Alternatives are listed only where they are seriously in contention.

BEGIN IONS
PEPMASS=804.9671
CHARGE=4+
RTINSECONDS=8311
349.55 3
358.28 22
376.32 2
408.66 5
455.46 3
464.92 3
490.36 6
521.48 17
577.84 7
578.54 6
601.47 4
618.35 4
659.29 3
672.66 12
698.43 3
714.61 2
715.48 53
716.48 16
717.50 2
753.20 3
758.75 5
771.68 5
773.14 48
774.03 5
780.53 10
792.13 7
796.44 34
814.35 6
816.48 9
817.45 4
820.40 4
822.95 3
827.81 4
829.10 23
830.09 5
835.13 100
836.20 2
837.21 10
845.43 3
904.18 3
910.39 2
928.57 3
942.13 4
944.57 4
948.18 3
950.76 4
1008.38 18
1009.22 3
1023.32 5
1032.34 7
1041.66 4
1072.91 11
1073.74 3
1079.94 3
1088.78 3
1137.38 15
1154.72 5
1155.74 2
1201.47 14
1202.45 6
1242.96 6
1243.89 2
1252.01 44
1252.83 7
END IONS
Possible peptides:
* [Acetyl]-ATLK[TMT6plex]DQLIYNLLK[TMT6plex]EEQTPQNK[TMT6plex] (0.99)
Elemental formula: C136[13C]12H245N32[15N]3O43
Calculated monoisotopic mass: 3215.8374 Da
Measured neutral mass: 3215.839 Da
Assigned peaks: 835.13 b17³⁺, 715.48 y4, 773.14 b11²⁺, 1252.01 b17²⁺, 358.28 y1-H2O or y4²⁺, 1008.38 b13²⁺, 521.48 b7²⁺, 1137.38 b15²⁺, 1201.47 b16²⁺, 672.66 b13³⁺, 1072.91 b14²⁺, 780.53 y9²⁺, 837.21 y10²⁺, 816.48 y5, 1032.34 y13²⁺, 490.36 y2, 1154.72 b8, 1041.66 b7, 950.76 y12²⁺, 817.45 y5 13C, 944.57 y6, 618.35 y3, 698.43 y4-NH3, 928.57 b6, 1088.78 y14²⁺, 376.32 y1, 1155.74 b8 13C

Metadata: The sample under study is from Homo sapiens. Conditions of this sample: fraction: 2. enzyme=trypsin. Tandem mass spectra were obtained on Orbitrap Fusion Lumos by means of CID fragmentation. Fragments were measured at unit resolution, so match them within 0.5 m/z.